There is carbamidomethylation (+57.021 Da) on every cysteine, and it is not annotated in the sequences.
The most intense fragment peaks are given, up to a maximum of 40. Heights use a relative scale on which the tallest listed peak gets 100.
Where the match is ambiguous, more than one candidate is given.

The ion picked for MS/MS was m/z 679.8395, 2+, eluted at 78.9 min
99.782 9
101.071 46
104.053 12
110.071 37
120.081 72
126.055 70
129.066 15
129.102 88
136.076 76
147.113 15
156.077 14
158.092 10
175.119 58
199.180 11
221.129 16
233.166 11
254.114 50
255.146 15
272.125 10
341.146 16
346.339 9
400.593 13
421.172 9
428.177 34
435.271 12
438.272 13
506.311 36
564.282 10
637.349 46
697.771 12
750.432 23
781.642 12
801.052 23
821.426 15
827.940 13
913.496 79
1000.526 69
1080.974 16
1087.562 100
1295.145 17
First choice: [+42.0106]-TQSSYLMAFIR, 90%
Calculated mass: 1357.6700 Da | Precursor error: -4.1 ppm | Intensity explained: 62% | Source protein: Exocyst complex component Sec8 (A0A3Q0KDL3) | Location: 2-12 | Organism: Schistosoma mansoni | Neutral mass: 1357.664 Da
Annotated peaks:
99.782 9 ?
101.071 46 Imm-Q
104.053 12 Imm-M
110.071 37 ?
120.081 72 Imm-F
126.055 70 ?
129.066 15 ?
129.102 88 ?
136.076 76 Imm-Y
147.113 15 ?
156.077 14 ?
158.092 10 y1-NH3
175.119 58 y1
199.180 11 ?
221.129 16 ?
233.166 11 ?
254.114 50 b2-H2O
255.146 15 ?
272.125 10 b2
341.146 16 b3-H2O
346.339 9 ?
400.593 13 ?
421.172 9 ?
428.177 34 b4-H2O
435.271 12 y3
438.272 13 ?
506.311 36 y4
564.282 10 ?
637.349 46 y5
697.771 12 ?
750.432 23 y6
781.642 12 ?
801.052 23 ?
821.426 15 ?
827.940 13 ?
913.496 79 y7
1000.526 69 y8
1080.974 16 ?
1087.562 100 y9
1295.145 17 ?

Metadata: Material from Schistosoma mansoni was analysed. Sample details: material: esophageal fragment; time: adult, 45 days after mouse infection. Digestion of the proteins employed trypsin.